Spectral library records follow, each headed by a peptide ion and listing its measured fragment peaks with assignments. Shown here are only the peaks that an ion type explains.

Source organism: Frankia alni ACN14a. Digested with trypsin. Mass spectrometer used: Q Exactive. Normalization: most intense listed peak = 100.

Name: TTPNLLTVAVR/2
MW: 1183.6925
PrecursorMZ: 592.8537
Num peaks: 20
86.097 14 imm. L/I
171.113 4 int. VA
175.106 39 a2
175.120 10 y1
184.108 11 int. PN-CO
203.103 30 b2
212.103 100 int. PN
274.187 8 y2
325.187 56 int. PNL
345.225 15 y3
438.270 9 int. PNLL
444.294 20 y4
482.802 6 y9-H2O++
483.299 6 y9-H2O++ M+1
491.806 56 y9++
545.341 89 y5
658.426 80 y6
771.510 63 y7
885.552 55 y8
982.606 77 y9
Match confidence: secure

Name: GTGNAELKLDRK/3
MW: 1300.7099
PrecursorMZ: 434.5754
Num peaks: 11
102.056 20 imm. E
129.102 100 y1-H2O
131.082 52 a2
141.066 21 b2-H2O
147.113 16 y1
159.076 31 b2
303.214 18 y2
486.795 21 y8++
531.325 31 y4
572.327 69 y10++
659.419 19 y5
Match confidence: secure

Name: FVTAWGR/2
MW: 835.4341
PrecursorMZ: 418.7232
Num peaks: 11
72.082 71 imm. V
112.087 6 imm. R-NH3
120.081 100 imm. F
158.092 7 y1-NH3
159.092 13 imm. W
175.119 39 y1
219.149 59 a2
247.144 11 b2
401.186 5 y3-NH3
489.256 10 y4
590.305 47 y5
Match confidence: probable

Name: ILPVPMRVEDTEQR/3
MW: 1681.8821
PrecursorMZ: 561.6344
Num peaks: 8
175.119 27 y1
199.180 34 a2
227.175 12 b2
303.177 17 y2
533.269 19 y4
630.804 100 y10++
680.339 8 y11++
728.865 90 y12++
Match confidence: secure